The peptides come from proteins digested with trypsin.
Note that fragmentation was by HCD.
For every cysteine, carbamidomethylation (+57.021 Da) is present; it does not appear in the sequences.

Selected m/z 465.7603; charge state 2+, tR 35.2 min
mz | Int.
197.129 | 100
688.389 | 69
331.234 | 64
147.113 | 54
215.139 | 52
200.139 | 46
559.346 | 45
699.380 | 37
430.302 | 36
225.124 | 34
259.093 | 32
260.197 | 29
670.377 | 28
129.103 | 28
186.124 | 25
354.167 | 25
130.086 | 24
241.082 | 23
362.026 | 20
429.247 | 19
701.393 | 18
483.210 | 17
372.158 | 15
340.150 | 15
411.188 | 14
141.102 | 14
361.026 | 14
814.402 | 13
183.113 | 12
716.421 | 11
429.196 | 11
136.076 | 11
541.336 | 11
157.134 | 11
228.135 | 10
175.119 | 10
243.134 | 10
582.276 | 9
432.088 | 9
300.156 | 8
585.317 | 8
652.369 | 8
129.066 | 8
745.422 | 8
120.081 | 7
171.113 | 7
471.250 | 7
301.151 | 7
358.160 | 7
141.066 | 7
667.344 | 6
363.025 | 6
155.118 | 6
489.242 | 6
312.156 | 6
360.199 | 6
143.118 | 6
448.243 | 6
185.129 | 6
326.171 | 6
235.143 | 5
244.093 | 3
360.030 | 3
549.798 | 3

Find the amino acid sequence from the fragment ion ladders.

A precursor at m/z 465.7603 with charge 2+ means a neutral mass of 929.506 Da.

y series, reading in from the C-terminus, initial value water plus a proton (19.018):
y1 147.113: +128.095 = K
y2 260.197: +113.084 = L/I
y3 331.234: +71.037 = A
y4 430.302: +99.068 = V
y5 559.346: +129.044 = E
y6 688.389: +129.043 = E
Remaining mass between the last y ion and MH+: 242.12 = tentatively E + L/I, or K + N, order unknown

The steps fix [gap 242.12]EEVALK, where a mass stands for residues that they leave open. L = Leu or Ile.

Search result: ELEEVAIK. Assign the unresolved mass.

EL weighs 242.127, for the gap of 242.12.
Its calculated mass is 929.507 Da, and the precursor gives 929.506.

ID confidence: very strong
Matched peaks:
147.113: y1
260.197: y2
331.234: y3
430.302: y4
559.346: y5
688.389: y6
243.134: b2
129.103: y1-H2O
130.086: y1-NH3
541.336: y5-H2O
670.377: y6-H2O
225.124: b2-H2O
354.167: b3-H2O
483.210: b4-H2O
582.276: b5-H2O
215.139: a2
143.118: internal VA-CO
157.134: internal AI-CO
171.113: internal VA
185.129: internal AI
241.082: internal EE-H2O
259.093: internal EE
300.156: internal EVA
340.150: internal EEV-H2O
358.160: internal EEV
429.196: internal EEVA